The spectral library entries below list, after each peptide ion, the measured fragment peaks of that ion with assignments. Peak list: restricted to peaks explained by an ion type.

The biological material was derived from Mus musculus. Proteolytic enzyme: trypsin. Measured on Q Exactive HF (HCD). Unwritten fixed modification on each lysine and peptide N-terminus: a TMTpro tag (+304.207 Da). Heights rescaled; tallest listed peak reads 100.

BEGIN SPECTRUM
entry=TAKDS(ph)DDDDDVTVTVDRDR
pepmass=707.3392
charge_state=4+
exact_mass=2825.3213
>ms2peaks
peak 158.092 / 6 (y1-17)
peak 173.129 / 16 (internal VT-28)
peak 175.119 / 100 (y1)
peak 201.124 / 11 (internal VT)
peak 223.627 / 43 (y3(2+))
peak 231.061 / 7 (internal DD)
peak 272.135 / 20 (y2-18)
peak 290.146 / 18 (y2)
peak 305.215 / 11 (tag ion)
peak 346.088 / 7 (internal DDD)
peak 381.199 / 8 (y6(2+))
peak 406.262 / 16 (b1)
peak 428.237 / 33 (y3-18)
peak 429.221 / 11 (y3-17)
peak 430.733 / 7 (y7(2+))
peak 446.247 / 14 (y3)
peak 455.304 / 22 (b3(2+))
peak 477.299 / 12 (b2)
peak 481.257 / 12 (y8(2+))
peak 512.818 / 18 (b4(2+))
peak 521.786 / 8 (y9-18(2+))
peak 530.791 / 63 (y9(2+))
peak 544.248 / 11 (y4-17)
peak 547.329 / 6 (b5-98(2+))
peak 579.299 / 5 (y10-18(2+))
peak 588.305 / 26 (y10(2+))
peak 604.843 / 12 (b6-98(2+))
peak 643.316 / 6 (y5-17)
peak 645.818 / 23 (y11(2+))
peak 662.356 / 8 (b7-98(2+))
peak 682.844 / 11 (p-98(4+))
peak 683.094 / 14 (p-98(4+)+i)
peak 703.332 / 12 (y12(2+))
peak 743.378 / 8 (y6-18)
peak 744.363 / 24 (y6-17)
peak 760.846 / 14 (y13(2+))
peak 761.389 / 6 (y6)
peak 777.383 / 9 (b9-98(2+))
peak 834.896 / 34 (b10-98(2+))
peak 843.433 / 8 (y7-17)
peak 852.869 / 7 (y15-98(2+))
peak 944.480 / 15 (y8-17)
END SPECTRUM
Estimated probability: 99%